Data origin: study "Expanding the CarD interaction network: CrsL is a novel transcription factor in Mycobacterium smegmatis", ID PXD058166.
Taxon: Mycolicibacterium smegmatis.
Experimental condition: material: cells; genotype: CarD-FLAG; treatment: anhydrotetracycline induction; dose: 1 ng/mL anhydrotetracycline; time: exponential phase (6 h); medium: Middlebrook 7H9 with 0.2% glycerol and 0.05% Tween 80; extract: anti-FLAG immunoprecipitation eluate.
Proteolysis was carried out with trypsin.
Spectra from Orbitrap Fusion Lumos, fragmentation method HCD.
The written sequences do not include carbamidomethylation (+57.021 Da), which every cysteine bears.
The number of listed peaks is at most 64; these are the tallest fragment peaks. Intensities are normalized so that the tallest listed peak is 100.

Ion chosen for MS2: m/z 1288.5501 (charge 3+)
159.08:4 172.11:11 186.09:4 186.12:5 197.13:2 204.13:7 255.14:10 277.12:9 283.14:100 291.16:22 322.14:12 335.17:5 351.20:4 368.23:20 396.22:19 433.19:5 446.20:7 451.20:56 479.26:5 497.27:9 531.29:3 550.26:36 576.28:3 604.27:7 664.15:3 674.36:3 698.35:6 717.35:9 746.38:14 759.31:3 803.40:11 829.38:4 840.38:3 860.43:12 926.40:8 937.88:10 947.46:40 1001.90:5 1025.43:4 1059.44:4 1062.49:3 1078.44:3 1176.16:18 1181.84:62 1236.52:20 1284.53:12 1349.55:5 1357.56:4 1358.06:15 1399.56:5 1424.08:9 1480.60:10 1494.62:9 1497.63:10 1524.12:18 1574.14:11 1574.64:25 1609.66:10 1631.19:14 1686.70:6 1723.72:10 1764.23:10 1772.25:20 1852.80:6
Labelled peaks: [(204.13, "y2"), (291.16, "y3"), (451.20, "y4"), (550.26, "y5"), (746.38, "y7"), (803.40, "y8"), (860.43, "y9"), (947.46, "y10"), (1062.49, "y11"), (1494.62, "y15"), (1609.66, "y16"), (926.40, "y19²⁺"), (1001.90, "y20²⁺"), (1357.56, "y26²⁺"), (1574.14, "y30²⁺"), (159.08, "b2"), (322.14, "b3"), (604.27, "b6"), (717.35, "b7"), (186.12, "y2-H2O"), (433.19, "y4-H2O"), (576.28, "a6"), (283.14, "internal PGQ"), (396.22, "internal PGQI"), (446.20, "internal YPGQ"), (497.27, "internal PGQIT"), (1574.64, "y30²⁺ 13C")]
Candidates, best first:
* SAYPGQITSNMFCAGYLEGGKDSCQGDSGGPVVCSGK with a sodium ion in place of a proton (+21.982 Da); the site is not settled 90%
From protein: Serine protease 1 (PRSS1, P00760) | Residues: 173-209 | Species: Bos taurus